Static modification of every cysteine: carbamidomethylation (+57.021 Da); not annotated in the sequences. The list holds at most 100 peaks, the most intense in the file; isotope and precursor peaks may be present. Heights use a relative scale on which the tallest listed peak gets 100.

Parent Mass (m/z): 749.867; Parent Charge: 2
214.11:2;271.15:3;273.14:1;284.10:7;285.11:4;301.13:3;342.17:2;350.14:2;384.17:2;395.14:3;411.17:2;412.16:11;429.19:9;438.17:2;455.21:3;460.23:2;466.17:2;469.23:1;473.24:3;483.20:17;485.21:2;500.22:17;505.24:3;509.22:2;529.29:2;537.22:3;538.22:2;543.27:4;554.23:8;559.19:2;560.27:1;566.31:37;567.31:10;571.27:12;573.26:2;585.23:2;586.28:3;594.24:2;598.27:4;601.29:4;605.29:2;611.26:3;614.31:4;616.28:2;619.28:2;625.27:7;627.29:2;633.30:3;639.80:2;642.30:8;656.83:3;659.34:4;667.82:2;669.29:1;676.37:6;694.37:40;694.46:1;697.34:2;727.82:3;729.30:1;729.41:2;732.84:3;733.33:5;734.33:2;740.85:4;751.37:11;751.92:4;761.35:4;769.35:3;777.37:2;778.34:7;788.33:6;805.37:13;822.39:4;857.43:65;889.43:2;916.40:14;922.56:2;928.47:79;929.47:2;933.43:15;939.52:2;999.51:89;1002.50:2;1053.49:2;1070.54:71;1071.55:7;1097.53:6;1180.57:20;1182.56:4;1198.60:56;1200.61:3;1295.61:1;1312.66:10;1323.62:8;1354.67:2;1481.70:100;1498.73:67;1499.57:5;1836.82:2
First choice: WNQAAAYQPFFR
Conf.: very strong
PTMs: none | Elemental formula: C72H95N19O17 | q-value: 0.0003 | Measured neutral mass: 1497.719 Da
Annotated peaks: 273.14 is a2 | 284.10 is b2-NH3 | 301.13 is b2 | 411.17 is b3-H2O | 412.16 is b3-NH3 | 429.19 is b3 | 483.20 is b4-NH3 | 500.22 is b4 | 543.27 is a5 | 554.23 is b5-NH3 | 566.31 is y4 | 567.31 is y4 isotope | 571.27 is b5 | 614.31 is a6 | 625.27 is b6-NH3 | 642.30 is b6 | 656.83 is y11++ | 694.37 is y5 | 740.85 is precursor-H2O++ | 777.37 is a7 | 788.33 is b7-NH3 | 805.37 is b7 | 857.43 is y6 | 916.40 is b8-NH3 | 928.47 is y7 | 929.47 is y7 isotope | 933.43 is b8 | 999.51 is y8 | 1070.54 is y9 | 1071.55 is y9 isotope | 1198.60 is y10 | 1295.61 is y11-NH3 | 1312.66 is y11 | 1498.73 is precursor

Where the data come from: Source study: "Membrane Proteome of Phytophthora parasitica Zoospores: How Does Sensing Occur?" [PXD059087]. The sample derives from Phytophthora nicotianae. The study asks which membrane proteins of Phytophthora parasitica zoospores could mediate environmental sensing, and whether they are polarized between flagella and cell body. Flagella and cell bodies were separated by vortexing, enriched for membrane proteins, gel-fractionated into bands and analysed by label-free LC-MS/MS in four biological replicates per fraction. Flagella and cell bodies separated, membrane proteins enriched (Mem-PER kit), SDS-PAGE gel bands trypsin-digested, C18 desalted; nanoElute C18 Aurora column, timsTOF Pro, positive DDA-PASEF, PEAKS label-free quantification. Sample conditions: material: zoospore cell body membrane fraction; time: zoospore stage; medium: V8 liquid medium, then 2% water agar for 7 days, zoospores released in water; extract: membrane-enriched (Mem-PER), SDS-PAGE gel band in-gel tryptic digest. Protein digestion was performed with trypsin. Spectra were acquired on timsTOF Pro.